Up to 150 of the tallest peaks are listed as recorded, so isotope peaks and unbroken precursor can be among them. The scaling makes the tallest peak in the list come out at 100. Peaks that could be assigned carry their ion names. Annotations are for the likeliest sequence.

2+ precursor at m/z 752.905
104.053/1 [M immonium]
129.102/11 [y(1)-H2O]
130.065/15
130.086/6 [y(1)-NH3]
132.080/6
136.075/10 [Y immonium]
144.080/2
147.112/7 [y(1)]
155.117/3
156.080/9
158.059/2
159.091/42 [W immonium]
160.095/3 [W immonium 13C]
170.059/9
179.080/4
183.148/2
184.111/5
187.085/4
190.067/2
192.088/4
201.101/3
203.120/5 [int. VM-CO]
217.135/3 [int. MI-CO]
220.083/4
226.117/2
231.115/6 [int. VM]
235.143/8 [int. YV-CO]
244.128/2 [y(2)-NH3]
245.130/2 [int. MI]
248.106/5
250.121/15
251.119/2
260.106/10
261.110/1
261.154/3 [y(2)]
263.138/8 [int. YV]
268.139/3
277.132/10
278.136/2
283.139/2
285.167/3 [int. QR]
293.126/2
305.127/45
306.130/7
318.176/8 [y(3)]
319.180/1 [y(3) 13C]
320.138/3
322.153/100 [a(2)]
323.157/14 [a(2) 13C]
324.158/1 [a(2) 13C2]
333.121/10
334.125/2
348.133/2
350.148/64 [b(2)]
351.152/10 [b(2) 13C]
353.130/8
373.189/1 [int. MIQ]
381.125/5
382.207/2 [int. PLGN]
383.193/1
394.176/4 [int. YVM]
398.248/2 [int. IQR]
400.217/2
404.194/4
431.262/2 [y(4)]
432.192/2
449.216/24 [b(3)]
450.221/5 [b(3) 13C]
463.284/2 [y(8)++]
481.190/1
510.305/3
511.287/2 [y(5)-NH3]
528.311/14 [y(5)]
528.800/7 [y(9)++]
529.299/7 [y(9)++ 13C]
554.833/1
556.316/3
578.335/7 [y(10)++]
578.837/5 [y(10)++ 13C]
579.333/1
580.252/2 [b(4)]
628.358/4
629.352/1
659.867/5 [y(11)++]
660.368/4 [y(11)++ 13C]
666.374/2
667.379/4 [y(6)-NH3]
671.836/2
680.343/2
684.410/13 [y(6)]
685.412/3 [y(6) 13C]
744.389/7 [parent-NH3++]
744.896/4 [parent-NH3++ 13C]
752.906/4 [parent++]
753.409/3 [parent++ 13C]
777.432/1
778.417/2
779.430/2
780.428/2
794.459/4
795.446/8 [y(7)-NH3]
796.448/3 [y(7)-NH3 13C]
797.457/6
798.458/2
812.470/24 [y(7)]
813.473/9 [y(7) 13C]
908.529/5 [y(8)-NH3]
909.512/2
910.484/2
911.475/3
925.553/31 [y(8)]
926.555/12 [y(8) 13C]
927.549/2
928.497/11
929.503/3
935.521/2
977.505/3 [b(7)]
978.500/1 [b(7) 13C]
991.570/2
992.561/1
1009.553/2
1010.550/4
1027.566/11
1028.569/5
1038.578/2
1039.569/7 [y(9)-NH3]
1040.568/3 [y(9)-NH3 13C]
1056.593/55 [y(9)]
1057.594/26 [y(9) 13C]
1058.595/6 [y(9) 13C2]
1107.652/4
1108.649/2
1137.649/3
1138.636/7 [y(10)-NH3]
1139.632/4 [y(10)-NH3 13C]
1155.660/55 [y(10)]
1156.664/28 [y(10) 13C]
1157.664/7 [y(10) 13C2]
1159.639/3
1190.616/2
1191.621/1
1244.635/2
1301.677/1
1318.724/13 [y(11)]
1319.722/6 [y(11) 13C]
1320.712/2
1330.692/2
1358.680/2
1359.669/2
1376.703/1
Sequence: WYVMIQRPLGNK - 99%
Mods: none
Calculated monoisotopic mass: 1503.8020 Da
Backbone bonds with an ion: 11 of 11
Source protein: Putative Nitrite oxidoreductase, cytochrome c containing membrane subunit (NITMOv2_3640, A0A0K2GHE3)
Residues: 496-507
Observed mass: 1503.795 Da
Order not shown by the fragments: none

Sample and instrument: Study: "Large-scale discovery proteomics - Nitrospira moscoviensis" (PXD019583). Organism(s): Nitrospira moscoviensis. Sample details: run type: fraction series; strain: M-1; genome: NZ_CP011801.1; material: cells; medium: NOB mineral salts medium with nitrite; setting: membrane bioreactor, steady state; extract: soluble protein fraction, high pH reversed-phase fractionated; fraction: high pH fraction 8. The proteins underwent trypsin digestion. MS used: Q Exactive.